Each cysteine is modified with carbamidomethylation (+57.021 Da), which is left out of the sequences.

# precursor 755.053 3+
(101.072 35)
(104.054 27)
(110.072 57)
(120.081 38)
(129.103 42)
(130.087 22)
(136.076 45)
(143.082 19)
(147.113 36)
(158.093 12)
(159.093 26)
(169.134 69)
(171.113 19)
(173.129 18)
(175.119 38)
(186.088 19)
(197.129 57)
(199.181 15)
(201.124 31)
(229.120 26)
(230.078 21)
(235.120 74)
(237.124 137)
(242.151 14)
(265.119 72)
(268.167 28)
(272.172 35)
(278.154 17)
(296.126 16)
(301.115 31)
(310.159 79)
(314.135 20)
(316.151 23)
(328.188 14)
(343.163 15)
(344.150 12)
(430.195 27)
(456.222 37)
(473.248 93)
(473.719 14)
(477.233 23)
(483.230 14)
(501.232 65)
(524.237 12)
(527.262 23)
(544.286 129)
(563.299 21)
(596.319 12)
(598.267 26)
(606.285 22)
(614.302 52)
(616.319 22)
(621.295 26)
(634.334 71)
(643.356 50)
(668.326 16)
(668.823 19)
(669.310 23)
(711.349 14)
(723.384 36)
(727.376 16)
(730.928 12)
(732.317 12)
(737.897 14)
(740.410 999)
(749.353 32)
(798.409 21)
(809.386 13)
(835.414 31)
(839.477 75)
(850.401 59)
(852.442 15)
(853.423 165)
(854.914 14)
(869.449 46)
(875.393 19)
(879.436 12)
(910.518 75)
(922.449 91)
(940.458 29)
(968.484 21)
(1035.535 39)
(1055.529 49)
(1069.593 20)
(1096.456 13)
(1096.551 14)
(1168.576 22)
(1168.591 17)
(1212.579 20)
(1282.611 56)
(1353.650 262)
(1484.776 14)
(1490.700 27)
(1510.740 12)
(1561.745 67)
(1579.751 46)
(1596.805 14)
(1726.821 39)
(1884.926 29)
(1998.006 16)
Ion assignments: 175.119: y(1) +R; 473.248: y(4) +PSN; 237.124: y(4)(2+); 544.286: y(5) +A; 643.356: y(6) +V; 740.410: y(7) +P; 839.477: y(8) +V; 910.518: y(9) +A; 1096.551: y(19)(2+); 143.082: b(2) +AA; 853.423: b(6); 940.458: b(7) +S; 1168.576: b(9) +ID; 1282.611: b(10) +N; 1353.650: b(11) +A; 158.093: y(1)-NH3; 456.222: y(4)-NH3; 527.262: y(5)-NH3; 723.384: y(7)-NH3; 835.414: b(6)-H2O; 922.449: b(7)-H2O; 1035.535: b(8)-H2O; 668.326: b(11)-H2O(2+); 668.823: b(11)-NH3(2+); 169.134: int. VP-CO; 171.113: int. AV; 173.129: int. IS-CO; 186.088: int. NA; 197.129: int. VP; 201.124: int. IS; 229.120: int. ID; 230.078: int. DN; 242.151: int. AAV; 268.167: int. AVP; 301.115: int. DNA; 316.151: int. SID; 343.163: int. IDN; 430.195: int. SIDN; 598.267: int. DQK[+226.0776]; 711.349: int. DQK[+226.0776]I; 101.072: imm(Q)
Match: AADQK[+226.0776]ISIDNAAVPVAPSNR (confidence 0.55); alternatively anything else (confidence 0.45)

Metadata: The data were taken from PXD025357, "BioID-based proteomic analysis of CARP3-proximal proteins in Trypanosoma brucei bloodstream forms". Species sampled: Trypanosoma brucei. Sample conditions: material: cells; time: bloodstream form. Protease for the digest: trypsin. Measured on Q Exactive. Note that fragments of known charge are reported as if singly charged.